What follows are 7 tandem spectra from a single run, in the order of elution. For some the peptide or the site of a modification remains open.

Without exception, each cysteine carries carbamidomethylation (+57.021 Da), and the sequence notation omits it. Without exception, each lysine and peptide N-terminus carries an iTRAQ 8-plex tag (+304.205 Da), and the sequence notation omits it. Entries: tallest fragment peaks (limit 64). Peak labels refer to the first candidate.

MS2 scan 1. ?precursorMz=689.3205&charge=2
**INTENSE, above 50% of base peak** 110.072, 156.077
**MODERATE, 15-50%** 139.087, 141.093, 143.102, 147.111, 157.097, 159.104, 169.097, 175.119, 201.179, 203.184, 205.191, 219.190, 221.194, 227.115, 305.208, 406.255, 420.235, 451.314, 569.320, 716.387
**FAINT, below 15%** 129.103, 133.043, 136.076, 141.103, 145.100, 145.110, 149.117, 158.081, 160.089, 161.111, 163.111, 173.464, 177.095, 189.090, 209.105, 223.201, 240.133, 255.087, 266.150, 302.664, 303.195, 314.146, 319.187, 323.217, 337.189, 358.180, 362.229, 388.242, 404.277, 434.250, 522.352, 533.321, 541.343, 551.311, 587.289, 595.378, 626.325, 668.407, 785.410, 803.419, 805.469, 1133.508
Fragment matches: 156.077 = y1, 227.115 = y2, 314.146 = y3, 406.255 = b1, 569.320 = b2, 716.387 = b3, 803.419 = b4, 551.311 = b2-H2O, 785.410 = b4-H2O, 1133.508 = b7-H2O, 110.072 = imm(H), 133.043 = imm(C(cam)), 136.076 = imm(Y)
First choice: TYFSCTSAH
Confidence: almost certain, 99%

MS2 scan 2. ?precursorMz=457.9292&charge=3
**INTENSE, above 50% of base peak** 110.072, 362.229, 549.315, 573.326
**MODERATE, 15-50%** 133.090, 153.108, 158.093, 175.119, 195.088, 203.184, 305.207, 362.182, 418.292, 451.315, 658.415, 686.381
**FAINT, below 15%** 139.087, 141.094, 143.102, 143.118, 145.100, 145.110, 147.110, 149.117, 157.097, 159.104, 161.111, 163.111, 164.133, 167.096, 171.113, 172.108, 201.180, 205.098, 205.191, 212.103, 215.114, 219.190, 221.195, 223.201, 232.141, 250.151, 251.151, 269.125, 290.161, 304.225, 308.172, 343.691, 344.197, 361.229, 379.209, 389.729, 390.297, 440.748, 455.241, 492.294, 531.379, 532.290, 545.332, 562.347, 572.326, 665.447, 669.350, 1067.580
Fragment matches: 175.119 = y1, 232.141 = y2, 379.209 = y3, 492.294 = y4, 549.315 = y5, 343.691 = y6²⁺, 573.326 = b3, 440.748 = b6²⁺, 158.093 = y1-NH3, 215.114 = y2-NH3, 362.182 = y3-NH3, 532.290 = y5-NH3, 669.350 = y6-NH3, 545.332 = a3, 143.118 = int GL-CO, 171.113 = int GL, 195.088 = int HG, 205.098 = int FG, 212.103 = int PN, 251.151 = int LH, 308.172 = int LHG, 455.241 = int HGLF, 110.072 = imm(H)
First choice: GPNLHGLFGR
Confidence: almost certain, 99%

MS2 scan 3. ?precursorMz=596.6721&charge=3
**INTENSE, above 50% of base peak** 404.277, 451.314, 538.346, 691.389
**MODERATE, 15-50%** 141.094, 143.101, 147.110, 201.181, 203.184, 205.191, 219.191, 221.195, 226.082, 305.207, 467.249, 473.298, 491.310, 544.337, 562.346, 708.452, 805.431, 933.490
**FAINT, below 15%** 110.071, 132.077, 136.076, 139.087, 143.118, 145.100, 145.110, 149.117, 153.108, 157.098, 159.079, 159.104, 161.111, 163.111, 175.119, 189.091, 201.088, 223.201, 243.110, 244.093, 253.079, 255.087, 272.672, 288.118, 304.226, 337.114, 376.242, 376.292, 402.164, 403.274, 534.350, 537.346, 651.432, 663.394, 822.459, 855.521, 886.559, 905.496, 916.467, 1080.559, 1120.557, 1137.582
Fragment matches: 451.314 = y1, 538.346 = y2, 651.432 = y3, 708.452 = y4, 855.521 = y5, 404.277 = b1, 491.310 = b2, 562.346 = b3, 691.389 = b4, 805.431 = b5, 933.490 = b6, 1080.559 = b7, 1137.582 = b8, 473.298 = b2-H2O, 544.337 = b3-H2O, 916.467 = b6-NH3, 1120.557 = b8-NH3, 534.350 = a3, 663.394 = a4, 905.496 = a6, 201.088 = int AE, 226.082 = int EN-H2O, 243.110 = int NQ, 244.093 = int EN, 288.118 = int SAE
First choice: VSAENQFGISK
Confidence: almost certain, 99%

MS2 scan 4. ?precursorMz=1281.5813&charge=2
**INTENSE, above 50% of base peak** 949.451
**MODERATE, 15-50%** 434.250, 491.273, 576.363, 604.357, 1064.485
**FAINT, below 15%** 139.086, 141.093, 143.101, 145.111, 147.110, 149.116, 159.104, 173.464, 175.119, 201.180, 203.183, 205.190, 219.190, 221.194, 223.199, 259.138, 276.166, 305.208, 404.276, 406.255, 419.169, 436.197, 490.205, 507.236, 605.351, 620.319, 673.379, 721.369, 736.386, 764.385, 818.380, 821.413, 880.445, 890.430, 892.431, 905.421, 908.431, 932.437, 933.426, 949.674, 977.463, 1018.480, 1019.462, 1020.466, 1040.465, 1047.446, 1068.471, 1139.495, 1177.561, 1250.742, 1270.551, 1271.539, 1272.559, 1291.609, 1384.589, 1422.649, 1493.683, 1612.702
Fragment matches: 175.119 = y1, 276.166 = y2, 436.197 = y3, 507.236 = y4, 620.319 = y5, 721.369 = y6, 892.431 = y8, 949.451 = y9, 1064.485 = y10, 1177.561 = y11, 1291.609 = y12, 1422.649 = y13, 1493.683 = y14, 434.250 = b1, 491.273 = b2, 604.357 = b3, 764.385 = b4, 821.413 = b5, 908.431 = b6, 1068.471 = b7, 1139.495 = b8, 1270.551 = b9, 1384.589 = b10, 1612.702 = b12, 259.138 = y2-NH3, 419.169 = y3-NH3, 490.205 = y4-NH3, 818.380 = y7-NH3, 932.437 = y9-NH3, 1047.446 = y10-NH3, 890.430 = b6-H2O, 406.255 = a1, 576.363 = a3, 880.445 = a6, 1272.559 = precursor-NH3²⁺
First choice: EGICGSCAMNIN[Deamidated]GGNTLACTR picked at isotope +1
Confidence: highly likely, 90%

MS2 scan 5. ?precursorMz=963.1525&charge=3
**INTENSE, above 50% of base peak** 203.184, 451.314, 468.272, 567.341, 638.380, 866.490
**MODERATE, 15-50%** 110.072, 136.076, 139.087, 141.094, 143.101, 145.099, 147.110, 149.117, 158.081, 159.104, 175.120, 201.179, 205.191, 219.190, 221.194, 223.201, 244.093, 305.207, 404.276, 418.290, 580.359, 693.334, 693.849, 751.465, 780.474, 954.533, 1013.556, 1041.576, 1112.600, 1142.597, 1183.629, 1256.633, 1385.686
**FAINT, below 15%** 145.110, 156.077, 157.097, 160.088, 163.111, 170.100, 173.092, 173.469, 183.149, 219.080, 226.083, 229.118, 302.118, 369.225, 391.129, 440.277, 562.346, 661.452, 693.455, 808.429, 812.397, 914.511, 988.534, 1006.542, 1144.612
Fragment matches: 451.314 = y1, 580.359 = y2, 693.455 = y3, 780.474 = y4, 954.533 = y6, 1041.576 = y7, 1112.600 = y8, 1183.629 = y9, 468.272 = b1, 567.341 = b2, 638.380 = b3, 751.465 = b4, 866.490 = b5, 1013.556 = b6, 1142.597 = b7, 1256.633 = b8, 1385.686 = b9, 562.346 = y2-H2O, 440.277 = a1, 173.092 = int AT, 219.080 = int M[Oxidation]A, 226.083 = int EN-H2O, 229.118 = int LD, 244.093 = int EN, 391.129 = int NEM[Oxidation], 136.076 = imm(Y)
First choice: YVALDFENEM[Oxidation]ATAASSSSLEK
Confidence: almost certain, 99%

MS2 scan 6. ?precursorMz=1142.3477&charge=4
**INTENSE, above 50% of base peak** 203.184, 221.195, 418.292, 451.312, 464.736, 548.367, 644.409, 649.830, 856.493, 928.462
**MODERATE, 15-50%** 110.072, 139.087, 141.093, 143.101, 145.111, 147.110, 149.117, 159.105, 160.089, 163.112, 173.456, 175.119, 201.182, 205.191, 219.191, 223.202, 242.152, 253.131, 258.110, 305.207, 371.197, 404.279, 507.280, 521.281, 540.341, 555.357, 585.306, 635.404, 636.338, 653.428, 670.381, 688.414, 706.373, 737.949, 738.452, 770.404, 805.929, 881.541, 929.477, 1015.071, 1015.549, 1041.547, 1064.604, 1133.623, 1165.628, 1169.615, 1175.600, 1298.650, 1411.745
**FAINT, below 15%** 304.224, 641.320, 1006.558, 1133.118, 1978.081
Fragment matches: 175.119 = y1, 644.409 = y6, 856.493 = y8, 688.414 = y10²⁺, 737.949 = y11²⁺, 1175.600 = y28³⁺, 418.292 = b1, 555.357 = b2, 670.381 = b3, 928.462 = b5, 464.736 = b5²⁺, 1041.547 = b6, 521.281 = b6²⁺, 1169.615 = b7, 585.306 = b7²⁺, 1298.650 = b8, 649.830 = b8²⁺, 1411.745 = b9, 706.373 = b9²⁺, 770.404 = b10²⁺, 805.929 = b11²⁺, 641.320 = b8-NH3²⁺, 242.152 = int IQ, 258.110 = int QE, 110.072 = imm(H), 738.452 = y11²⁺ 13C
First choice: LHDEEIQELQAQIQEQHVQIDM[Oxidation]DVSKPDLTAALR picked at isotope +1
Confidence: more likely than not, 80%

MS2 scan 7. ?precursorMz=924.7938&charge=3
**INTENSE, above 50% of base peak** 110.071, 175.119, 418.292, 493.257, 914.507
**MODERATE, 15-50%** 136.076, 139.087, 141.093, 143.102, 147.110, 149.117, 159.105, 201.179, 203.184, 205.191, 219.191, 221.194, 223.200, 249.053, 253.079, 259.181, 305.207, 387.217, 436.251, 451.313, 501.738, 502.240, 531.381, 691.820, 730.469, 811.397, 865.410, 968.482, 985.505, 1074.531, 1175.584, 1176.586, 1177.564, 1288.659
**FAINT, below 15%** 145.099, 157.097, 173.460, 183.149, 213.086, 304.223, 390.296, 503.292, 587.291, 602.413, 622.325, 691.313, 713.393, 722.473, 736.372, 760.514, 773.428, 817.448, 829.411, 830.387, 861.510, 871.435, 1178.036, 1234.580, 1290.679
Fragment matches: 175.119 = y1, 773.428 = y6, 387.217 = y6²⁺, 985.505 = y8, 493.257 = y8²⁺, 418.292 = b1, 531.381 = b2, 602.413 = b3, 730.469 = b4, 861.510 = b5, 871.435 = y7-NH3, 968.482 = y8-NH3, 390.296 = a1, 136.076 = imm(Y)
First choice: ILAQMTGTEYMQDPDEEALRR picked at isotope +1
Confidence: more likely than not, 70%

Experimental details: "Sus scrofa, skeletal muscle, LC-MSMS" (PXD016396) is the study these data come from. The sample is from Sus scrofa domesticus. Muscle lysed in SDS/urea buffer with PMSF, reduced with TCEP, alkylated with iodoacetamide, trypsin digested, iTRAQ 8-plex labelled, pooled and fractionated; nano-LC-MS/MS on an Orbitrap instrument. Proteins were proteolysed with trypsin. The fragmentation method was HCD, and the measurements were made on Orbitrap Fusion.